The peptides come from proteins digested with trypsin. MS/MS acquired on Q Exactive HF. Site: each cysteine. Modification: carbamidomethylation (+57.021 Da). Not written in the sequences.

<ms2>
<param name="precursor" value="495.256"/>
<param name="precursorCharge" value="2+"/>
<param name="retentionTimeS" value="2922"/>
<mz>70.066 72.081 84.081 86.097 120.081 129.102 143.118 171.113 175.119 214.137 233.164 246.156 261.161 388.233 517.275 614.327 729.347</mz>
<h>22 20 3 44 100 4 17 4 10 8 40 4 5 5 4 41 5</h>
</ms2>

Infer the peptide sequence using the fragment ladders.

Converting the precursor at m/z 495.256 (2+) to neutral mass gives 988.497 Da.

We read the y series from the C-terminus, starting from water plus a proton (19.018):
y1 175.119: +156.101 = R
y2 246.156: +71.037 = A
y4 388.233: +142.077 = perhaps A + A
y5 517.275: +129.042 = E
y6 614.327: +97.052 = P
y7 729.347: +115.020 = D
Subtract the last y ion from the whole peptide (MH+): 260.16 = a gap, perhaps F + L/I

These steps get as far as [gap 260.16]DPE[gap 142.077]AR, leaving the gaps open.

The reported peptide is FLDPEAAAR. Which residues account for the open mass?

FL accounts for the 260.16 gap (calc. 260.152).
AA accounts for the 142.077 gap (calc. 142.074).
Total: 988.498 Da calculated, 988.497 Da from the precursor.

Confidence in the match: confident
Assigned peaks: Imm-P at 70.066 | Imm-L/I at 86.097 | Imm-F at 120.081 | y1 at 175.119 | a2 at 233.164 | y2 at 246.156 | b2 at 261.161 | y4 at 388.233 | y5 at 517.275 | y6 at 614.327 | y7 at 729.347